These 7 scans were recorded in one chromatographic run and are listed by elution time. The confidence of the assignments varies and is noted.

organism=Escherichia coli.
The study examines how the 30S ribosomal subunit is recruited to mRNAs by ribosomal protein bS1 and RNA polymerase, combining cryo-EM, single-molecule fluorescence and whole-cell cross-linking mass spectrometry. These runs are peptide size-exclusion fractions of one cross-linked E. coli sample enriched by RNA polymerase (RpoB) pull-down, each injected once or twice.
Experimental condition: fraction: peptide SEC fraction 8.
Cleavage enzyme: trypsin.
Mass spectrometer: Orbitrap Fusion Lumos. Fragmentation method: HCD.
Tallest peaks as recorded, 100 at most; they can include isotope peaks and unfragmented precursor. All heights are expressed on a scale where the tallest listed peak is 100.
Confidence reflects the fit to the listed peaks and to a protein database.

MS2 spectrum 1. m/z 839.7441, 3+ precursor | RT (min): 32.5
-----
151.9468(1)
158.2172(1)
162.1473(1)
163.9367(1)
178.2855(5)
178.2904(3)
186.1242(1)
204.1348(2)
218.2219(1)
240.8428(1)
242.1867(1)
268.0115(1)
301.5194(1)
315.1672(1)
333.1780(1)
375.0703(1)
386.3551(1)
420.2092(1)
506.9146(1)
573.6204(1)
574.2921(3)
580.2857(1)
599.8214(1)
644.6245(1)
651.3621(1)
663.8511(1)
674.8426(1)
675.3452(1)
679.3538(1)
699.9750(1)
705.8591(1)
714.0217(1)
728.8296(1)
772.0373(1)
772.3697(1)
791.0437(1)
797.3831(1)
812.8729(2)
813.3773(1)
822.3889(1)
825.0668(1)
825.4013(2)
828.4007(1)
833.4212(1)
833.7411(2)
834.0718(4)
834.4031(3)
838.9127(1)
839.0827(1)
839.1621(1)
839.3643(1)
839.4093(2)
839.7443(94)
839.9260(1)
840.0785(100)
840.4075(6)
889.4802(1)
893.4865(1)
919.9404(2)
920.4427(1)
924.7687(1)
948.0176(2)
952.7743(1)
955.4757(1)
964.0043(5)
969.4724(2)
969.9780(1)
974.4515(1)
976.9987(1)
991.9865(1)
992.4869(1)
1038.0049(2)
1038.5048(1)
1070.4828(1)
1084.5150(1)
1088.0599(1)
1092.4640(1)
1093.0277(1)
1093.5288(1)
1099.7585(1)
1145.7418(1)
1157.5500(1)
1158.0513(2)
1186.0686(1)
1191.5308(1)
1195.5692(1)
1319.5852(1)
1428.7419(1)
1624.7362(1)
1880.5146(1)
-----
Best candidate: GKEQHVTIPAHQVNAEFFEEGK and a sodium ion in place of a proton (+21.982 Da), position not fixed by the fragments
How sure: 90%
Species: Escherichia coli
Assigned peaks: 186.1242 (b(2)) | 204.1348 (y(2)) | 315.1672 (b(3)) | 333.1780 (y(3)) | 580.2857 (b(5)) | 599.8214 (b(11)^2+) | 651.3621 (a(6)) | 663.8511 (b(12)^2+) | 679.3538 (b(6)) | 728.8296 (y(12)^2+) | 812.8729 (y(14)^2+) | 813.3773 (y(14)^2+ M+1) | 833.7411 (precursor-H2O^3+) | 834.0718 (precursor-NH3^3+) | 834.4031 (precursor-NH3^3+ M+1) | 839.7443 (precursor^3+) | 840.0785 (precursor^3+ M+1) | 840.4075 (precursor^3+ M+2) | 893.4865 (b(8)) | 919.9404 (y(16)^2+) | 920.4427 (y(16)^2+ M+1) | 969.4724 (y(17)^2+) | 969.9780 (y(17)^2+ M+1) | 1038.0049 (y(18)^2+) | 1038.5048 (y(18)^2+ M+1) | 1084.5150 (b(19)-NH3^2+) | 1092.4640 (y(9)) | 1093.0277 (b(19)^2+) | 1093.5288 (b(19)^2+ M+1) | 1157.5500 (b(20)^2+) | 1158.0513 (b(20)^2+ M+1) | 1186.0686 (b(21)^2+) | 1191.5308 (y(10)) | 1319.5852 (y(11)) | 1624.7362 (y(14))

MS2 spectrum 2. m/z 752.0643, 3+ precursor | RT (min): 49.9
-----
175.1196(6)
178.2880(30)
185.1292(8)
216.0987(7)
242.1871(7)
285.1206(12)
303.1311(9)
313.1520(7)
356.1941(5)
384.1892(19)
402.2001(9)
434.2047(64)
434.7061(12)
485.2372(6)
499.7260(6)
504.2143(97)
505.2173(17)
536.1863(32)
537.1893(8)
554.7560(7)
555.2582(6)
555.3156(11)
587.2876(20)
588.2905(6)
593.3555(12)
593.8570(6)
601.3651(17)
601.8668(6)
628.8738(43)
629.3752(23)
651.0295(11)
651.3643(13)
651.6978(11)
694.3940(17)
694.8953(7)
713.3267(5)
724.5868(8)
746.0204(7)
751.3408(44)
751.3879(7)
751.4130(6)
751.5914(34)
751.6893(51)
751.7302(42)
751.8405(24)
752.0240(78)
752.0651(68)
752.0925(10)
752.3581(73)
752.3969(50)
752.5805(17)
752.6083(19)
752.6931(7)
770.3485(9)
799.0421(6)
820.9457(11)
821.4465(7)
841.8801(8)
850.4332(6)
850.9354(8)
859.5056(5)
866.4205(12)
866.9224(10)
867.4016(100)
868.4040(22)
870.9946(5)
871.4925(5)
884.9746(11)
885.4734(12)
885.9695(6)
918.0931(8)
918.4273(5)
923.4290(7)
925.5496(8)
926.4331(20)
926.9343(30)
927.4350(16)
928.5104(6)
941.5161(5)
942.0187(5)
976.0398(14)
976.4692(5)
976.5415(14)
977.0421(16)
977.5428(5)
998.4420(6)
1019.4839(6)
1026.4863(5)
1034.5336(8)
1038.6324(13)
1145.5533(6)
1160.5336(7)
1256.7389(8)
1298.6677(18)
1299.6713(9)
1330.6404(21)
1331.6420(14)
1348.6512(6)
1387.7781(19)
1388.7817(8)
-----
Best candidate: AVAGVANKTLIFAMPGSTKAC[Trioxidation]R
How sure: 90%
Species: Escherichia coli
Assigned peaks: 175.1196 (y(1)) | 434.2047 (y(8)^2+) | 434.7061 (y(8)^2+ M+1) | 499.7260 (y(9)^2+) | 593.3555 (b(12)^2+) | 593.8570 (b(12)^2+ M+1) | 628.8738 (b(13)^2+) | 629.3752 (b(13)^2+ M+1) | 694.3940 (b(14)^2+) | 694.8953 (b(14)^2+ M+1) | 713.3267 (y(6)) | 752.0651 (precursor^3+) | 752.3969 (precursor^3+ M+1) | 770.3485 (y(7)) | 867.4016 (y(8)) | 868.4040 (y(8) M+1) | 925.5496 (b(10)) | 998.4420 (y(9)) | 1038.6324 (b(11)) | 1256.7389 (b(13)) | 1387.7781 (b(14)) | 1388.7817 (b(14) M+1)

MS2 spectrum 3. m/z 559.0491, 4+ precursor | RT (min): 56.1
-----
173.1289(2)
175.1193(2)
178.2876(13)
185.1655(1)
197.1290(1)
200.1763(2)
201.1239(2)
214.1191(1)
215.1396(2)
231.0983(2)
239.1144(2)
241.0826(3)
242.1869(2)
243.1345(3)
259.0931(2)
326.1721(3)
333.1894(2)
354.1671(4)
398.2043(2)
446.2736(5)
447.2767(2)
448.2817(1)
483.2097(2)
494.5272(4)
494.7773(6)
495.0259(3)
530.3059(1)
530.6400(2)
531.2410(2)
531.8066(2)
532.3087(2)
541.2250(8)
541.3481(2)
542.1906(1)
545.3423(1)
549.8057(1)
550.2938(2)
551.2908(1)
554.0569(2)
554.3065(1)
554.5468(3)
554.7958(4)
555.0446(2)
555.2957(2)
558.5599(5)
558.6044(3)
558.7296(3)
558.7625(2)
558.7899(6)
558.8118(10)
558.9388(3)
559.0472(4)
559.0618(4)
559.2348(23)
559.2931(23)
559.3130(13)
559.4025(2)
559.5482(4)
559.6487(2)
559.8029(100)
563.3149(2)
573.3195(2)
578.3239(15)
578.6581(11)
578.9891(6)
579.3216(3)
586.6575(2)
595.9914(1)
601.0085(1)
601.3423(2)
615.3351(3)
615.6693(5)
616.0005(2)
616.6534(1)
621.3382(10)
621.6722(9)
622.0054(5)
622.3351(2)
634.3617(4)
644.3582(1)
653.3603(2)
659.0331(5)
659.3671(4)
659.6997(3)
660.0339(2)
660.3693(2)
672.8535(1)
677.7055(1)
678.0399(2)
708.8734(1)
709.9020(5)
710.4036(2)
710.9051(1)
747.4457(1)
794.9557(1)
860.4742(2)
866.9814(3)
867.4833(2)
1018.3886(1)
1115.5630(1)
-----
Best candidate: unassigned

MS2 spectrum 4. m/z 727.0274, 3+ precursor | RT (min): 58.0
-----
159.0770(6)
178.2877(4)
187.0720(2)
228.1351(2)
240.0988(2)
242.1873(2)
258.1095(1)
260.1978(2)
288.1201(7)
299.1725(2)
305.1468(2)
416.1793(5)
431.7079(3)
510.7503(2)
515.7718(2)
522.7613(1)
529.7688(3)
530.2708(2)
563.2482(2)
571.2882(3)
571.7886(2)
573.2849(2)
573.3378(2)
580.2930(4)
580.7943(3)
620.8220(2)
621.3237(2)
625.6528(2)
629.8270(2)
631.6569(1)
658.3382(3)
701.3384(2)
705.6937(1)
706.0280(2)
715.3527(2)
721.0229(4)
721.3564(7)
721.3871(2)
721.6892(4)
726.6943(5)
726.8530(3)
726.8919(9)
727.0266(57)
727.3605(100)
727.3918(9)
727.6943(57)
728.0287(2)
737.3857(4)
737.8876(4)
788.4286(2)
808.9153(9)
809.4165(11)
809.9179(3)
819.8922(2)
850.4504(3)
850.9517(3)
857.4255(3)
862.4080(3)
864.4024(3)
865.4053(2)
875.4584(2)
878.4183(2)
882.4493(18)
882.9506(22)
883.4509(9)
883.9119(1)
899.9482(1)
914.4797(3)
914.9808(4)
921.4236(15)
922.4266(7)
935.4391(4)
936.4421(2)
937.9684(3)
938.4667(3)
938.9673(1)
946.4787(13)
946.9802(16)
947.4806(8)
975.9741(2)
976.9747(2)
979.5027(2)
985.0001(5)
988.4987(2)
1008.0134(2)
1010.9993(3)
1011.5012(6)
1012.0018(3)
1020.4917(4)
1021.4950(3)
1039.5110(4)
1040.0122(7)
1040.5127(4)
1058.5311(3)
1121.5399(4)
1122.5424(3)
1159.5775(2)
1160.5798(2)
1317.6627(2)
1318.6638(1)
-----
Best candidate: TGEQFE[Methyl]RPVTVGYMYM[Oxidation]LK
How sure: 50%
Next best: TGEQFE[Methyl]RPVTVGYM[Oxidation]YMLK (prob. 30%); TGEQFER[Methyl]PVTVGYM[Oxidation]YMLK (prob. 5%)
Species: Escherichia coli
Assigned peaks under the best match: 159.0770 (b(2)) | 187.0720 (int. GE) | 240.0988 (int. EQ-H2O) | 242.1873 (y(2)-H2O) | 258.1095 (int. EQ) | 260.1978 (y(2)) | 288.1201 (b(3)) | 416.1793 (b(4)) | 431.7079 (b(7)^2+) | 510.7503 (y(8)^2+) | 529.7688 (b(9)^2+) | 530.2708 (b(9)^2+ M+1) | 563.2482 (b(5)) | 571.2882 (b(10)-H2O^2+) | 571.7886 (b(10)-H2O^2+ M+1) | 580.2930 (b(10)^2+) | 580.7943 (b(10)^2+ M+1) | 620.8220 (b(11)-H2O^2+) | 621.3237 (b(11)-H2O^2+ M+1) | 629.8270 (b(11)^2+) | 658.3382 (b(12)^2+) | 701.3384 (y(5)) | 705.6937 (precursor-CH4SO^3+) | 706.0280 (precursor-CH4SO^3+ M+1) | 721.0229 (precursor-H2O^3+) | 721.3564 (precursor-NH3^3+) | 721.6892 (precursor-NH3^3+ M+1) | 727.0266 (precursor^3+) | 727.3605 (precursor^3+ M+1) | 727.6943 (precursor^3+ M+2) | 728.0287 (precursor^3+ M+3) | 737.3857 (y(12)^2+) | 737.8876 (y(12)^2+ M+1) | 808.9153 (y(13)^2+) | 809.4165 (y(13)^2+ M+1) | 809.9179 (y(13)^2+ M+2) | 850.4504 (y(14)-CH4SO^2+) | 850.9517 (y(14)-CH4SO^2+ M+1) | 857.4255 (y(7)-CH4SO) | 862.4080 (b(7)) | 864.4024 (y(6)) | 865.4053 (y(6) M+1) | 882.4493 (y(14)^2+) | 882.9506 (y(14)^2+ M+1) | 883.4509 (y(14)^2+ M+2) | 914.4797 (y(15)-CH4SO^2+) | 914.9808 (y(15)-CH4SO^2+ M+1) | 921.4236 (y(7)) | 922.4266 (y(7) M+1) | 937.9684 (y(15)-NH3^2+) | 938.4667 (y(15)-NH3^2+ M+1) | 938.9673 (y(15)-NH3^2+ M+2) | 946.4787 (y(15)^2+) | 946.9802 (y(15)^2+ M+1) | 947.4806 (y(15)^2+ M+2) | 1010.9993 (y(16)^2+) | 1011.5012 (y(16)^2+ M+1) | 1012.0018 (y(16)^2+ M+2) | 1020.4917 (y(8)) | 1021.4950 (y(8) M+1) | 1039.5110 (y(17)^2+) | 1040.0122 (y(17)^2+ M+1) | 1040.5127 (y(17)^2+ M+2) | 1058.5311 (b(9)) | 1121.5399 (y(9)) | 1122.5424 (y(9) M+1) | 1159.5775 (b(10)) | 1160.5798 (b(10) M+1) | 1317.6627 (y(11)) | 1318.6638 (y(11) M+1)

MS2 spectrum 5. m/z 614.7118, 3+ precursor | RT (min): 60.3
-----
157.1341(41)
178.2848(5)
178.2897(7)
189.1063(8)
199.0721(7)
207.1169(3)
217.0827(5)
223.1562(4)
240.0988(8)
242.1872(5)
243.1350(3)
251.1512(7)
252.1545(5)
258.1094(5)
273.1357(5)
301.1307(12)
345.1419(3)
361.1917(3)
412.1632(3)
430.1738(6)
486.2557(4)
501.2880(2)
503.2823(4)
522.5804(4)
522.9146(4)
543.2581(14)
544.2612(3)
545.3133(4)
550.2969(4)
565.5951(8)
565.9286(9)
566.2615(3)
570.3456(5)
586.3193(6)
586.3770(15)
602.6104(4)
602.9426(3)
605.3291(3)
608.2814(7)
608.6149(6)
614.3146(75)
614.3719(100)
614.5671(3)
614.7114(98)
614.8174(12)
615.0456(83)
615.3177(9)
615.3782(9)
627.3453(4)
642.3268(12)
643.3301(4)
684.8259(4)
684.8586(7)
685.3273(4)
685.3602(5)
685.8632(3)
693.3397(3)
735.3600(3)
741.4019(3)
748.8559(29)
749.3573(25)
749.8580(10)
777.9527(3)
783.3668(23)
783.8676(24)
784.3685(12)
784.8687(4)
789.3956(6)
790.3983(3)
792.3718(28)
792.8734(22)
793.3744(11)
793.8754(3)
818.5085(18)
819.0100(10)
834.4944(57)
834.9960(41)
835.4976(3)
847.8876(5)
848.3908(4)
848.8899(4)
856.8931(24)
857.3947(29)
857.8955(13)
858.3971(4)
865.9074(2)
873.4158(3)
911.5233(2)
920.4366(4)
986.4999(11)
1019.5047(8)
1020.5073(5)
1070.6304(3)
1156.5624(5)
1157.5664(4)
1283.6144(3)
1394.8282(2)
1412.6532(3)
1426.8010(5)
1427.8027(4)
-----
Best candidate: none found

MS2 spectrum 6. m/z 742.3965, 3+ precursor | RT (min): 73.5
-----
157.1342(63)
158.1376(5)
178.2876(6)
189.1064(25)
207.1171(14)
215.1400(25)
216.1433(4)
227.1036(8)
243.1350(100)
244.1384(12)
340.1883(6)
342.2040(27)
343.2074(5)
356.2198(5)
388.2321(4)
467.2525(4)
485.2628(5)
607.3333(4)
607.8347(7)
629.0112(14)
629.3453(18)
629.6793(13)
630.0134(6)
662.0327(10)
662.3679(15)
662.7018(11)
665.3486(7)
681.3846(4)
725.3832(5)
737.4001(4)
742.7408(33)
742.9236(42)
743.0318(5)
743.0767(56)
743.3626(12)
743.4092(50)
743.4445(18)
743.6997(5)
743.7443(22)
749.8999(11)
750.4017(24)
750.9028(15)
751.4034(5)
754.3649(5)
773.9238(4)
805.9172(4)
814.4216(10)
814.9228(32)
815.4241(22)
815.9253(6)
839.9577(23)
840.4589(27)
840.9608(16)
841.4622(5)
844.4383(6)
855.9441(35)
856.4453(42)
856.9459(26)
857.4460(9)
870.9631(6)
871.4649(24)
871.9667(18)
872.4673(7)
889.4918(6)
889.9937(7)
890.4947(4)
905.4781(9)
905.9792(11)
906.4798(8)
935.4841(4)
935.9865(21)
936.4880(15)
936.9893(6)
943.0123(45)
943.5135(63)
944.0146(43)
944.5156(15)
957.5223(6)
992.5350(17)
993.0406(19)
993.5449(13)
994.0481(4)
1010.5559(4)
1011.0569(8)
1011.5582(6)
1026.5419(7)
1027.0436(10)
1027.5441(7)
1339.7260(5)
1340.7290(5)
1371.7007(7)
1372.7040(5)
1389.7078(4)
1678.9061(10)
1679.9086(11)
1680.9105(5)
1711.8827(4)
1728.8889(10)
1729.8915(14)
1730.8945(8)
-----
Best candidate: ELLEIEGLDEPTVEALRE[Methyl]R
How sure: 30%
Next best: ELLEIEGLDEPTVE[Methyl]ALRER (prob. 30%); ELLEIEGLDEPTVEALR[Methyl]ER (prob. 15%); ELLEIEGLDE[Methyl]PTVEALRER (prob. 5%); another sequence or form (prob. 20%)
Assigned peaks under the best match: 215.1400 (a(2)) | 216.1433 (a(2) M+1) | 243.1350 (b(2)) | 244.1384 (b(2) M+1) | 356.2198 (b(3)) | 467.2525 (b(4)-H2O) | 485.2628 (b(4)) | 607.3333 (y(10)^2+) | 749.8999 (y(13)^2+) | 814.4216 (y(14)^2+) | 870.9631 (y(15)^2+) | 935.4841 (y(16)^2+)

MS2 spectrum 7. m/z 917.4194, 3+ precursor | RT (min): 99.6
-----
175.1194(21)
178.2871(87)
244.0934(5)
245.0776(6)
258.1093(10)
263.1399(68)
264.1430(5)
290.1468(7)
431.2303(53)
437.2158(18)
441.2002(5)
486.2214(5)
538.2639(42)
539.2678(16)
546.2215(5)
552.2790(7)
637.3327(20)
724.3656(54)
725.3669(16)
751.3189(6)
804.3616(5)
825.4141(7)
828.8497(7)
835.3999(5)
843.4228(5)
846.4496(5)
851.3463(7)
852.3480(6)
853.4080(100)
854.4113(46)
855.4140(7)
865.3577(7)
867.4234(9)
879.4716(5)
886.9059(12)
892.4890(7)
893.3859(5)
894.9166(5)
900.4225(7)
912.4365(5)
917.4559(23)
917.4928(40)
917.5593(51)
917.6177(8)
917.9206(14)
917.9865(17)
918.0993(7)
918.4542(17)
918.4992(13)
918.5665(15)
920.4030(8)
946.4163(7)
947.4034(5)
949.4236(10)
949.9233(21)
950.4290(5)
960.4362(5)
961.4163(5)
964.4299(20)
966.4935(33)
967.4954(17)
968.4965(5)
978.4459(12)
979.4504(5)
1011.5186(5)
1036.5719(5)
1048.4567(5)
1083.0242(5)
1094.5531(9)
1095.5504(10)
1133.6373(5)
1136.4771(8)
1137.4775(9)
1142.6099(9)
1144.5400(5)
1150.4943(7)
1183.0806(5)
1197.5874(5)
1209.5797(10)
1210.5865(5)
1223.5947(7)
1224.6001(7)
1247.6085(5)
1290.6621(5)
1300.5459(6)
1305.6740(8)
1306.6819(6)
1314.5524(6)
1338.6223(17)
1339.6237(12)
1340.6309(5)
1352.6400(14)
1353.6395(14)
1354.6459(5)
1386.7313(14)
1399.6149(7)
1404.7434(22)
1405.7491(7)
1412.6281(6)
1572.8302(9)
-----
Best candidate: YE[Methyl]DESLNLGDYVEDQIESVTFDR
How sure: 35%
Next best: YEDE[Methyl]SLNLGDYVEDQIESVTFDR (prob. 30%); YED[Methyl]ESLNLGDYVEDQIESVTFDR (prob. 15%); YEDESLNLGD[Methyl]YVEDQIESVTFDR (prob. 5%); another sequence or form (prob. 15%)
Species: Escherichia coli
Assigned peaks under the best match: 175.1194 (y(1)) | 290.1468 (y(2)) | 437.2158 (y(3)) | 486.2214 (int. EDQI) | 538.2639 (y(4)) | 539.2678 (y(4) M+1) | 637.3327 (y(5)) | 724.3656 (y(6)) | 725.3669 (y(6) M+1) | 751.3189 (b(6)) | 835.3999 (y(7)-H2O) | 853.4080 (y(7)) | 854.4113 (y(7) M+1) | 855.4140 (y(7) M+2) | 865.3577 (b(7)) | 886.9059 (y(15)^2+) | 960.4362 (b(8)-H2O) | 961.4163 (b(8)-NH3) | 966.4935 (y(8)) | 967.4954 (y(8) M+1) | 968.4965 (y(8) M+2) | 978.4459 (b(8)) | 979.4504 (b(8) M+1) | 1094.5531 (y(9)) | 1095.5504 (y(9) M+1) | 1150.4943 (b(10)) | 1209.5797 (y(10)) | 1210.5865 (y(10) M+1) | 1338.6223 (y(11)) | 1339.6237 (y(11) M+1) | 1340.6309 (y(11) M+2) | 1412.6281 (b(12))